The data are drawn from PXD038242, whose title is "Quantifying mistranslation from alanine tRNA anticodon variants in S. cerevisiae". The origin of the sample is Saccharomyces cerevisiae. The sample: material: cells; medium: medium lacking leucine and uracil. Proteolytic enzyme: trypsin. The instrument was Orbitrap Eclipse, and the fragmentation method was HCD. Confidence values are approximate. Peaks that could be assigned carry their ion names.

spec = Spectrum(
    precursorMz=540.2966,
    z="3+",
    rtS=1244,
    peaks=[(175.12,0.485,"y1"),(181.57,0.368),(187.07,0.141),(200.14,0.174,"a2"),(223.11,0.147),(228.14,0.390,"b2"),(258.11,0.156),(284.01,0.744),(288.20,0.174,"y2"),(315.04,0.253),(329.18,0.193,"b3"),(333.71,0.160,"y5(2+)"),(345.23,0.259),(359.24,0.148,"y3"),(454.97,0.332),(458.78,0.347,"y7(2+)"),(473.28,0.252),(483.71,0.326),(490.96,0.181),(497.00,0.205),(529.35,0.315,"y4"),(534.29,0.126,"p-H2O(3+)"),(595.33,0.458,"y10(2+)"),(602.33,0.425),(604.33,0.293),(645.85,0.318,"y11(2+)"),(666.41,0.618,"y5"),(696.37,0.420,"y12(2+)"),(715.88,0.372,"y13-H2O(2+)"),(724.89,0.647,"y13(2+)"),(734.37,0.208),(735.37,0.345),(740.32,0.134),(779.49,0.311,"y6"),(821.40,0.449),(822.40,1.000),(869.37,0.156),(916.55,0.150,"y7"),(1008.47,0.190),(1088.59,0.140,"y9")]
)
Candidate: K[Acetyl]GTTTGDHLHK[Acetyl]ALR
Est. probability: 0.90
Backbone bonds with an ion: 12 of 13
Taxon: Saccharomyces cerevisiae
Measured neutral mass: 1617.868 Da